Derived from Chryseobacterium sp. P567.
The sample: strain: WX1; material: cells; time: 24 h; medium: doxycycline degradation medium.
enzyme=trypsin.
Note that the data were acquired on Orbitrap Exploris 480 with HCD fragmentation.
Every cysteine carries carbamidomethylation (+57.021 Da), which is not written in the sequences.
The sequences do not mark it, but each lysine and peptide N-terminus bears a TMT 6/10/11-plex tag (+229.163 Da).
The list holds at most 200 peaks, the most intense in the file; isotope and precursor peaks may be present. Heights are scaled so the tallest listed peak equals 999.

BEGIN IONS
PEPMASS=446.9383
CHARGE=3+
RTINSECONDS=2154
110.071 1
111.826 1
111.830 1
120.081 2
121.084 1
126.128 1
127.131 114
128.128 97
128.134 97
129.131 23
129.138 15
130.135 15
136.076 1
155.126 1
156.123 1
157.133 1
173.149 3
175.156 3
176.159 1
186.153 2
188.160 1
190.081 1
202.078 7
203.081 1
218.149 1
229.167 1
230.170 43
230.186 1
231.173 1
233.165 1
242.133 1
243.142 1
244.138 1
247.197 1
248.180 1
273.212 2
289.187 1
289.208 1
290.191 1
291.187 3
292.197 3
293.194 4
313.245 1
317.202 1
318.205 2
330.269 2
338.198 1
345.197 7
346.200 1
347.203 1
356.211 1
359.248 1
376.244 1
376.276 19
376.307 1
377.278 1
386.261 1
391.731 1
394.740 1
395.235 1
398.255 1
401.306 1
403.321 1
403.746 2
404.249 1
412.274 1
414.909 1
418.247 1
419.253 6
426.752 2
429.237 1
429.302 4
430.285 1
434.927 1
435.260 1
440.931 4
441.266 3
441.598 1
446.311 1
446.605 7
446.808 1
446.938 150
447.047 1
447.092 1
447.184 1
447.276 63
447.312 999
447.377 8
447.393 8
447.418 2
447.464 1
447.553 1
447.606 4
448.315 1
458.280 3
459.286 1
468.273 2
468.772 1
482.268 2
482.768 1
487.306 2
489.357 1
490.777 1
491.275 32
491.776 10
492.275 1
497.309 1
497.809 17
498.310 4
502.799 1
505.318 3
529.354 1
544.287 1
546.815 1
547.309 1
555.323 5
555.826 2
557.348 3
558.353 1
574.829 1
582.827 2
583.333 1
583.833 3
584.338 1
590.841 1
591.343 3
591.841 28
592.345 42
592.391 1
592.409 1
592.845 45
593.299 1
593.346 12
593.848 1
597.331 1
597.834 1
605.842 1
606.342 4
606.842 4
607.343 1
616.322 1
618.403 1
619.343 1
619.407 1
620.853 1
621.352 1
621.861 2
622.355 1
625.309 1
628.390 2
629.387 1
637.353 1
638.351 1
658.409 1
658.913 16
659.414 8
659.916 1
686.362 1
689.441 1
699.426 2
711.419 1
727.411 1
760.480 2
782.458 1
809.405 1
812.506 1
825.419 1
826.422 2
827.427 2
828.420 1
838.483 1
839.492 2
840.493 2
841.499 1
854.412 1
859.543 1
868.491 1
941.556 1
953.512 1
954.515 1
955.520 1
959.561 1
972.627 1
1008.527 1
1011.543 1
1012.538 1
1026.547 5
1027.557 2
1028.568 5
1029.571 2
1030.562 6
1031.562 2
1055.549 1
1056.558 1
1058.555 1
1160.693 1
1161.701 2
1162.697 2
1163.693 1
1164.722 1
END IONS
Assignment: DLVAALEK + a sodium ion in place of a proton (+21.982 Da) (site open) - 90%
Protein match: Hemin-degrading factor (EU348_08910, A0A411DLP5)
Protein positions: 335-342
Ions assigned:
| m/z | ion |
|---|---|
| 126.128 | reporter ion |
| 127.131 | reporter ion |
| 128.128 | reporter ion |
| 128.134 | reporter ion |
| 129.131 | reporter ion |
| 129.138 | reporter ion |
| 130.135 | reporter ion |
| 230.170 | tag ion |
| 231.173 | tag ion 13C |
| 317.202 | a1 |
| 345.197 | b1 |
| 346.200 | b1 13C |
| 356.211 | y4++ |
| 359.248 | y1-NH3 |
| 376.276 | y1 |
| 377.278 | y1 13C |
| 391.731 | y5++ |
| 430.285 | a2 |
| 440.931 | p-H2O+++ |
| 441.266 | p-H2O+++ 13C |
| 441.598 | p-H2O+++ 13C2 |
| 446.938 | p+++ |
| 458.280 | b2 |
| 459.286 | b2 13C |
| 497.809 | y7++ |
| 498.310 | y7++ 13C |
| 529.354 | a3 |
| 557.348 | b3 |
| 558.353 | b3 13C |
| 628.390 | b4 |
| 699.426 | b5 |
| 711.419 | y4 |
| 782.458 | y5 |
| 812.506 | b6 |